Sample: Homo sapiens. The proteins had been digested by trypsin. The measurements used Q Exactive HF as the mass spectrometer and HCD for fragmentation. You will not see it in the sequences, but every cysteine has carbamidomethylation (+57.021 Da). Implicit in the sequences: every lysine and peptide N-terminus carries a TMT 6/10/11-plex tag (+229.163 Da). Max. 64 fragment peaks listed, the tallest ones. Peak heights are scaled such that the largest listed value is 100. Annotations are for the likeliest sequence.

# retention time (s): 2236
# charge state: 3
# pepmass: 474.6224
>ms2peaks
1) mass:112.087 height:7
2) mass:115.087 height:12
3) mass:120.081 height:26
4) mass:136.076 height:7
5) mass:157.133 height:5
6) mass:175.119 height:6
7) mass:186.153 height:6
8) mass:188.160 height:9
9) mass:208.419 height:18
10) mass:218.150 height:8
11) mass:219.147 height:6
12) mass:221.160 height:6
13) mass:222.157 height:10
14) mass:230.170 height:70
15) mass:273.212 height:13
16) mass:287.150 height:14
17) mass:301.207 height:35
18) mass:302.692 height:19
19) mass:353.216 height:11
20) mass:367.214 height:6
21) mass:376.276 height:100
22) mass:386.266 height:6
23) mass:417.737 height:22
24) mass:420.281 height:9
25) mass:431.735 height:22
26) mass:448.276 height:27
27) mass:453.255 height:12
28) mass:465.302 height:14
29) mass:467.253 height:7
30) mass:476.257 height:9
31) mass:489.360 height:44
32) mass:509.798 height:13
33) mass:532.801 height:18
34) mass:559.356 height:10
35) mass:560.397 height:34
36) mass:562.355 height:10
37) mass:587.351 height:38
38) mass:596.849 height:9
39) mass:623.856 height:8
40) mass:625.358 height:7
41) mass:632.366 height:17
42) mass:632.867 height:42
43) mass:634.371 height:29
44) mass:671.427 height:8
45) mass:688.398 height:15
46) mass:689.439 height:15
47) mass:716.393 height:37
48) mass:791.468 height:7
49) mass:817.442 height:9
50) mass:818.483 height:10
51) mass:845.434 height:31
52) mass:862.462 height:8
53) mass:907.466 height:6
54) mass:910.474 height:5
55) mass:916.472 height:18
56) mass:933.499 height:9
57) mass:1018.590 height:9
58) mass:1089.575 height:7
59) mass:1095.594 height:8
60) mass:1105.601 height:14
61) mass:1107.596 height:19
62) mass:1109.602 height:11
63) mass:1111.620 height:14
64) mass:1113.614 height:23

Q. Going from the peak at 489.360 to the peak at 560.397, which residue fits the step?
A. The peaks are 71.037 apart, matching alanine (A) with residue mass 71.037.

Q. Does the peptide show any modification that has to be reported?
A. None.

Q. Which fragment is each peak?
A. 112.087 (immonium R-NH3), 120.081 (immonium F), 230.170 (intact tag), 273.212 (a(1)), 301.207 (b(1)), 302.692 (b(3)++), 367.214 (b(4)++), 376.276 (y(1)), 420.281 (a(2)), 431.735 (b(5)++), 448.276 (b(2)), 467.253 (b(6)++), 489.360 (y(2)), 560.397 (y(3)), 587.351 (b(3)-NH3), 671.427 (y(4)-H2O), 689.439 (y(4)), 716.393 (b(4)-NH3), 818.483 (y(5)), 845.434 (b(5)-NH3), 862.462 (b(5)), 916.472 (b(6)-NH3), 933.499 (b(6))

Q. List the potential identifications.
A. AFREEAIK (prob. 0.99)

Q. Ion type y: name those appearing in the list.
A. y1, y2, y3, y4 and y5.